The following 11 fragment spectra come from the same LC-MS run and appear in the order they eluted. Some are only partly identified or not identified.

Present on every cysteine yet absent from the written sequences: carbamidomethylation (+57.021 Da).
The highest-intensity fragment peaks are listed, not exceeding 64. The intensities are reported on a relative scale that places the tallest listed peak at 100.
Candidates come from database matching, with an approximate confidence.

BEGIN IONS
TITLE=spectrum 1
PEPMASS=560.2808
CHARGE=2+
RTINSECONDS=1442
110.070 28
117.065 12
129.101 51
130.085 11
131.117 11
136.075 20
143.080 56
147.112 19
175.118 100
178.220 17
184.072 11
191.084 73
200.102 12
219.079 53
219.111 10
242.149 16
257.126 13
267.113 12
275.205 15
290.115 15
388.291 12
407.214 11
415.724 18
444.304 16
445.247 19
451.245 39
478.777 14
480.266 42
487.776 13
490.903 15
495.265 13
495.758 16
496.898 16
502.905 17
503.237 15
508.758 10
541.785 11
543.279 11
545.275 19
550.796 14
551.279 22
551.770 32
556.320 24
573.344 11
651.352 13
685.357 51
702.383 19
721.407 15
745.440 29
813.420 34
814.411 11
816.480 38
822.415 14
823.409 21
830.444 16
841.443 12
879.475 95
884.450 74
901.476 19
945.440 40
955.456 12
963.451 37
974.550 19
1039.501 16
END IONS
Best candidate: SMAQEEIRR
Confidence: 99%
Error: -2.9 ppm
Fragment annotation: y1 = 175.118; a2 = 191.084; int. AQ = 200.102; b2 = 219.079; b3 = 290.115; y6-17^2+ = 407.214; y6^2+ = 415.724; y3 = 444.304; y7^2+ = 451.245; p-18^2+ = 551.279; p-17^2+ = 551.770; y4-17 = 556.320; y4 = 573.344; y5-17 = 685.357; y5 = 702.383; y6-17 = 813.420; y6 = 830.444; y7-17 = 884.450; y7 = 901.476; b8 = 945.440
Looks chimeric with: GSGTAEVELKK/2 at m/z 559.80, with y1 = 147.112; y2 = 275.205; y3 = 388.291; y6 = 745.440; y7 = 816.480; y9 = 974.550

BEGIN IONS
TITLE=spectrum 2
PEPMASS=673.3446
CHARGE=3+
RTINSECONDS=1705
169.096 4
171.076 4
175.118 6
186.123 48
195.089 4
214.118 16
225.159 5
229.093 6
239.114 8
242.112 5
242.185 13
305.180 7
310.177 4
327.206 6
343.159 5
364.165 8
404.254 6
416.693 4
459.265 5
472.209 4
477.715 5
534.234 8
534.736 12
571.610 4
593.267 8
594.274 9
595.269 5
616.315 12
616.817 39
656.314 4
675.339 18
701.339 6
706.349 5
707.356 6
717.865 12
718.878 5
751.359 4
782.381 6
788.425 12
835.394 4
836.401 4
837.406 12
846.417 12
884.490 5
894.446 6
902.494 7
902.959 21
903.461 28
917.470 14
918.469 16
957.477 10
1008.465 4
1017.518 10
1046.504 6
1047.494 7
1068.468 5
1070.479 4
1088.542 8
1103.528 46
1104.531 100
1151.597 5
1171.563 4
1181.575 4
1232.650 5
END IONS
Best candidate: NVIQEPRPCGGPHTAVGTK
Confidence: 90%
Error: -2.2 ppm
Fragment annotation: a2 = 186.123; b2 = 214.118; y3 = 305.180; b3-17 = 310.177; b3 = 327.206; y4 = 404.254; y14^2+ = 717.865; y15^2+ = 782.381; y16-18^2+ = 837.406; y16^2+ = 846.417; y17-17^2+ = 894.446; y17^2+ = 902.959; y17^2+ isotope = 903.461; b8-17 = 917.470; y12 = 1181.575

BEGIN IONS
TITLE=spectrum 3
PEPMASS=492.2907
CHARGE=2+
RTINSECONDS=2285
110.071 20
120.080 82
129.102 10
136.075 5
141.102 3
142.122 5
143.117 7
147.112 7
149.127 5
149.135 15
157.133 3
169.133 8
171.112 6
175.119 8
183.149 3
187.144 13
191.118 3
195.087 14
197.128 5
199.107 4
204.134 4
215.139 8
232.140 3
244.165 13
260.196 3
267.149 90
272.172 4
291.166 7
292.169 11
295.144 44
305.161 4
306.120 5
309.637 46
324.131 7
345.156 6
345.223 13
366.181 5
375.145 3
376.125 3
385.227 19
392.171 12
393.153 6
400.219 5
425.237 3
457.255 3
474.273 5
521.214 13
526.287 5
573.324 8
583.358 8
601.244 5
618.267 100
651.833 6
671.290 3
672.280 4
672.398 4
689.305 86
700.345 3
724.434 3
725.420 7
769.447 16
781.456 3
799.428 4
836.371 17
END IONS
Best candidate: ITPVEVTPK
Confidence: 90%
Error: -3.1 ppm
Fragment annotation: y1-18 = 129.102; y1 = 147.112; a2 = 187.144; b2-18 = 197.128; b2 = 215.139; y2 = 244.165; y7^2+ = 385.227; y5 = 573.324; y6 = 672.398; y7 = 769.447
Looks chimeric with: FFAPECGR/2 at m/z 492.22, with y1 = 175.119; y2 = 232.140; b2 = 295.144; b3 = 366.181; y3 = 392.171; y4 = 521.214; y5 = 618.267; y6 = 689.305; y7 = 836.371

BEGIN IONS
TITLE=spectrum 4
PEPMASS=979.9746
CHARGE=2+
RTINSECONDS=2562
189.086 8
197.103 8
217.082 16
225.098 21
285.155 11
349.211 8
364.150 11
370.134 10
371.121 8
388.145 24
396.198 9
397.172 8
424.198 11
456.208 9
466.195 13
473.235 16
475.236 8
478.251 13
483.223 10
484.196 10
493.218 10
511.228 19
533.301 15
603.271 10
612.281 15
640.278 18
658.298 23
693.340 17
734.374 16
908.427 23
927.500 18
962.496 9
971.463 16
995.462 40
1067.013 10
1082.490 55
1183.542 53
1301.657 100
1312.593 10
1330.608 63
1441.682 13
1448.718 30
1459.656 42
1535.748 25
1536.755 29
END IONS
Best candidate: AQSHSFPNYGLSHGLTSR
Confidence: 90%
Error: -2.5 ppm
Fragment annotation: a4 = 396.198; b4 = 424.198; b5-18 = 493.218; b5 = 511.228; y5 = 533.301; b6-18 = 640.278; b6 = 658.298; y9 = 927.500; p-17^2+ = 971.463; y12 = 1301.657; y13 = 1448.718; y14 = 1535.748; y14 isotope = 1536.755
Looks chimeric with: SENGLEFTSSGSANTETTK/2 at m/z 980.44, with b2 = 217.082; b4 = 388.145; y4 = 478.251; y6 = 693.340; y9 = 908.427; y10 = 995.462; y11 = 1082.490; y12 = 1183.542; y13 = 1330.608; y14 = 1459.656

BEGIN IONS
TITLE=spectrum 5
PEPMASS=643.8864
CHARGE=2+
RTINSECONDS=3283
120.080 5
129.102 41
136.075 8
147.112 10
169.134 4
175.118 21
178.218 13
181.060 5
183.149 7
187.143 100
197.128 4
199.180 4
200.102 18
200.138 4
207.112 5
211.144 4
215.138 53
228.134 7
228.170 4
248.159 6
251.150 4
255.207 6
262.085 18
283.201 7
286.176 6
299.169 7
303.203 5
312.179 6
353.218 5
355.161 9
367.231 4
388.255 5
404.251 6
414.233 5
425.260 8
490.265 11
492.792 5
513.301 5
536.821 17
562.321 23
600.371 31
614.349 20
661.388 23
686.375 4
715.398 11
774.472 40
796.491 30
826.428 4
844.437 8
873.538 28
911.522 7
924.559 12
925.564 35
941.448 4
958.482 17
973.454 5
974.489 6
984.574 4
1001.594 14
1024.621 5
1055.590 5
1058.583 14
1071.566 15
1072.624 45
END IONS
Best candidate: TIAQVLVHLHR
Confidence: 99%
Error: -2.8 ppm
Fragment annotation: y1 = 175.118; a2 = 187.143; b2-18 = 197.128; int. AQ = 200.102; int. QV-28 = 200.138; b2 = 215.138; int. QV = 228.134; int. HL = 251.150; b3 = 286.176; int. AQV = 299.169; y2 = 312.179; b4 = 414.233; y3 = 425.260; y8-17^2+ = 492.792; b5 = 513.301; y9^2+ = 536.821; y4 = 562.321; y5 = 661.388; y6 = 774.472; y7 = 873.538; y8-17 = 984.574; y8 = 1001.594
Looks chimeric with: TLLNETPEQIK/2 at m/z 643.35, with y1 = 147.112; y3 = 388.255; y5 = 614.349; y6 = 715.398; y7 = 844.437; y8 = 958.482; y9 = 1071.566

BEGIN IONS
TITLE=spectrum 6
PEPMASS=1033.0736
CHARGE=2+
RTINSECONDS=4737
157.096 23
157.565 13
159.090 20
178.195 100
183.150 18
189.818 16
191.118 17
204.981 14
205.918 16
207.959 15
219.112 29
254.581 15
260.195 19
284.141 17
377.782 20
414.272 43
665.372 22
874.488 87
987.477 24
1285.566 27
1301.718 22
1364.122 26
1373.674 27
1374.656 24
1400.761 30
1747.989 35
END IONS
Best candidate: FAVPLHVDKNAEVGTNLIK
Confidence: 90%
Error: -2.0 ppm
Fragment annotation: a2 = 191.118; b2 = 219.112; y2 = 260.195; b6 = 665.372; y16^2+ = 874.488; y12 = 1301.718; y13 = 1400.761; y16 = 1747.989

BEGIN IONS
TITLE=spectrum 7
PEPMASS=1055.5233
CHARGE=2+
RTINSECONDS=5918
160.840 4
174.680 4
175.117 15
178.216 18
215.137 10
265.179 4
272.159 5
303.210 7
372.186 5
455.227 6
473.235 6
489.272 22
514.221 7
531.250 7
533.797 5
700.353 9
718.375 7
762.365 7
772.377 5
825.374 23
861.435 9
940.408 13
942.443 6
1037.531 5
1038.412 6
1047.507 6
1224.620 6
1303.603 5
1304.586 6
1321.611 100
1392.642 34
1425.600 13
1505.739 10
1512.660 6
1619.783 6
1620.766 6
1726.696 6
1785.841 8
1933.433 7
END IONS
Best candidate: EIFTNLAPFSEVSADGEKR
Confidence: 90%
Error: -2.7 ppm
Fragment annotation: y1 = 175.117; a2 = 215.137; y2 = 303.210; b3-18 = 372.186; b4-18 = 473.235; y4 = 489.272; b6-18 = 700.353; b6 = 718.375; y7 = 762.365; b7-17 = 772.377; y8 = 861.435; y12-18 = 1303.603; y12-17 = 1304.586; y12 = 1321.611; y14 = 1505.739; y15 = 1619.783

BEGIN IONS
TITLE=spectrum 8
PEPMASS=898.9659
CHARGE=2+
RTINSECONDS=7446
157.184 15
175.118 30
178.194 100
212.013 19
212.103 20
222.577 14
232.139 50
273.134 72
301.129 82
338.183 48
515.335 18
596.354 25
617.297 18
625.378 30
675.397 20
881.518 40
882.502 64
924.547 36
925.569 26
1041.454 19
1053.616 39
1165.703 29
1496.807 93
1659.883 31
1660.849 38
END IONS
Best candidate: HYSDELQSVISHLLR
Confidence: 90%
Error: -2.5 ppm
Fragment annotation: y1 = 175.118; a2 = 273.134; b2 = 301.129; int. ISH = 338.183; y5 = 625.378; b9-18 = 1041.454; y10 = 1165.703; y13 = 1496.807; y14 = 1659.883

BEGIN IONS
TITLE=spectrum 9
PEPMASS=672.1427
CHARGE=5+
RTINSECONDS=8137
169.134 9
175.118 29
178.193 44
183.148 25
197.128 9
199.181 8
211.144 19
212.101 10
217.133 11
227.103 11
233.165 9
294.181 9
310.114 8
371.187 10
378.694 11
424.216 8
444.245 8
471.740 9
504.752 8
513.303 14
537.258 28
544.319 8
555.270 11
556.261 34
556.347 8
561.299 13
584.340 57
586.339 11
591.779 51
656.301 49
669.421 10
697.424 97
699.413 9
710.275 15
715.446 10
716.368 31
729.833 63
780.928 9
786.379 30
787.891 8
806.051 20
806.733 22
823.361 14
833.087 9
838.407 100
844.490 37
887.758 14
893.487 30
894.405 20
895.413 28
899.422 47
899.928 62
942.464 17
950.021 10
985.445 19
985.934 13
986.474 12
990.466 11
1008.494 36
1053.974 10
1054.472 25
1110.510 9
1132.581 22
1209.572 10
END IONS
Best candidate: KGDLVAIFPPVLHGDPEIFEAPEEFRYDR
Confidence: 99%
Error: -3.2 ppm
Fragment annotation: int. PV-28 = 169.134; y1 = 175.118; int. PV = 197.128; int. PE = 227.103; int. PPV = 294.181; int. HGD = 310.114; y5^2+ = 378.694; b5 = 513.303; y8^2+ = 556.261; a6 = 556.347; b6 = 584.340; y9^2+ = 591.779; y10^2+ = 656.301; b7 = 697.424; y11^2+ = 729.833; y12^2+ = 786.379; y20^3+ = 806.051; y21^3+ = 838.407; b8 = 844.490; b17^2+ = 893.487; y14^2+ = 899.422; y14^2+ isotope = 899.928; b18^2+ = 950.021; y16^2+ = 985.445; y17^2+ = 1053.974; y17^2+ isotope = 1054.472; y18^2+ = 1110.510
Looks chimeric with: VAHMMPDILLALTDDM(+15.99)GR/3 at m/z 672.33, with y6 = 710.275; y7 = 823.361; b8 = 895.413; b9 = 1008.494

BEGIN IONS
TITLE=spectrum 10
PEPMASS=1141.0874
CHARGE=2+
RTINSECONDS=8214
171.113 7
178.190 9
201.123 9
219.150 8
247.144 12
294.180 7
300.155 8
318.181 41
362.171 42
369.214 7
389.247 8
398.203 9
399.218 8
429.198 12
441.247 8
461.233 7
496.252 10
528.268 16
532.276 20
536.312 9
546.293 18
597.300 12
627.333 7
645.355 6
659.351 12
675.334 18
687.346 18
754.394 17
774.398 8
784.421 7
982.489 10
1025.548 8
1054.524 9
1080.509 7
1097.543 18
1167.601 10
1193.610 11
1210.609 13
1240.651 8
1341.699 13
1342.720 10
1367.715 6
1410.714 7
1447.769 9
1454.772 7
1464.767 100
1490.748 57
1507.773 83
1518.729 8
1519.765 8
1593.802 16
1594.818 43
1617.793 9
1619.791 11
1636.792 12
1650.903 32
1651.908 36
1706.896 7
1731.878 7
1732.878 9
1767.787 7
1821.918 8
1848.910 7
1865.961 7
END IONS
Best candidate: SLSVYHPQLAYCVVQFLEK
Confidence: 75%
Fragment annotation: b2 = 201.123; b4-18 = 369.214; b5-18 = 532.276; y4 = 536.312; a6 = 659.351; b6 = 687.346; b9 = 1025.548; y9-18 = 1167.601; a13 = 1490.748; b13 = 1518.729; y13 = 1594.818; b14 = 1617.793; y14 = 1731.878; y14 isotope = 1732.878

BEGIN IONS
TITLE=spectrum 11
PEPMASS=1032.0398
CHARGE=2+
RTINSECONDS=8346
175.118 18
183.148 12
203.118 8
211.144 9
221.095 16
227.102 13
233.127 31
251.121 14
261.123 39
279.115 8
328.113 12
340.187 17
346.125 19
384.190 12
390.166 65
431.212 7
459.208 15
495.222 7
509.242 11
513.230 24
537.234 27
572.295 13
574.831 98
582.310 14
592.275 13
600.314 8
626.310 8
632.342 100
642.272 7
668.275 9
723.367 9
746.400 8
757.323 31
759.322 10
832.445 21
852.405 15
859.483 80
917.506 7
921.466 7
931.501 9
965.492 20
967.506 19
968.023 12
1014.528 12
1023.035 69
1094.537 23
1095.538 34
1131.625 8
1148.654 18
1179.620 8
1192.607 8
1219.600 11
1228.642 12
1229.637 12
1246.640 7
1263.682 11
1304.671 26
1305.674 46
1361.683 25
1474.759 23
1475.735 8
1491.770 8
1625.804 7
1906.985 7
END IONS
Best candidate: ETDLLLDDSLVSIFGNRR
Confidence: 90%
Error: -2.1 ppm
Fragment annotation: y1 = 175.118; b3-18 = 328.113; b3 = 346.125; a4 = 431.212; b4 = 459.208; b5 = 572.295; y10^2+ = 574.831; y11^2+ = 632.342; y13^2+ = 746.400; y7-17 = 832.445; y15^2+ = 859.483; y8-17 = 931.501; p-18^2+ = 1023.035; y10-17 = 1131.625; y10 = 1148.654; y11 = 1263.682; y12-17 = 1361.683; y13-17 = 1474.759

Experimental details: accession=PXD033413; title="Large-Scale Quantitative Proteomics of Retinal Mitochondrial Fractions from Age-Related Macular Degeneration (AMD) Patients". Sample: Homo sapiens. Experimental condition: material: retinal pigment epithelium, organelle-enriched fraction; clinical group: early AMD (Minnesota Grading System stage 2). The peptides result from digestion with trypsin. Instrument of acquisition: Orbitrap Fusion Lumos.